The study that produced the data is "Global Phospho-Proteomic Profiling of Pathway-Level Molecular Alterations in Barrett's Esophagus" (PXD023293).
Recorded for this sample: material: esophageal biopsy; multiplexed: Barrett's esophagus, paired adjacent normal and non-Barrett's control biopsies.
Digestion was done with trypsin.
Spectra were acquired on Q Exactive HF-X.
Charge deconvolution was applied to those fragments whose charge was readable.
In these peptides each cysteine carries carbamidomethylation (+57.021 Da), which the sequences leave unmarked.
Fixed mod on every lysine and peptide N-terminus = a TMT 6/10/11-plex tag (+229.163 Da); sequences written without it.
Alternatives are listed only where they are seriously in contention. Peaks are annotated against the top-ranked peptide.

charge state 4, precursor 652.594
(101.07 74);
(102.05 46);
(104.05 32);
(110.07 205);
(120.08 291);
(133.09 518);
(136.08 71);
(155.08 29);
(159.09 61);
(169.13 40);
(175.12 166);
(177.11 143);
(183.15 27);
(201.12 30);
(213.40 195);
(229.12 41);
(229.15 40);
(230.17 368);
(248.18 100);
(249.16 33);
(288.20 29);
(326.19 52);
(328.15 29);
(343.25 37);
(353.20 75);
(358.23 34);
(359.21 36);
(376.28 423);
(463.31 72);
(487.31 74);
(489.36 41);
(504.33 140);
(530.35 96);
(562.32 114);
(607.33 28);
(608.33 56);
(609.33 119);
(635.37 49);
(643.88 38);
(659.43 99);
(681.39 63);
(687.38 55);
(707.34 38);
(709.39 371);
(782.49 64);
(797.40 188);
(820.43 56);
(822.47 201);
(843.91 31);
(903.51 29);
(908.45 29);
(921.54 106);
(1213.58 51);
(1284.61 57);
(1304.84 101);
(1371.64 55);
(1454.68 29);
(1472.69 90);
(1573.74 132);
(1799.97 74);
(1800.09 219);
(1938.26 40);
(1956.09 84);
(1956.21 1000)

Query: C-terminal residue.
Arginine (R).

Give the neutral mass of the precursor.
2606.347 Da; that is (m/z − 1.00728) times 4.

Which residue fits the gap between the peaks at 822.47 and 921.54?
The two peaks differ by 99.07; this matches valine (V), residue mass 99.07.

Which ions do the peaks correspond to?
- imm. Q, 101.07
- imm. E, 102.05
- imm. M, 104.05
- imm. H, 110.07
- imm. F, 120.08
- y1, 175.12
- whole tag, 230.17
- b1, 358.23
- b3, 562.32
- a4, 681.39
- b4, 709.39
- y6, 797.40
- b5, 822.47
- y15²⁺, 843.91
- b6, 921.54
- y10, 1213.58
- y11, 1284.61
- y12, 1371.64
- y13-H2O, 1454.68
- y13, 1472.69
- y14, 1573.74

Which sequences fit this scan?
1. QFGFIVLTTSAGIMDHEEARR (99%)

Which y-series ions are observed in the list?
y1, y6, y10, y11, y12, y13, y14 and y15.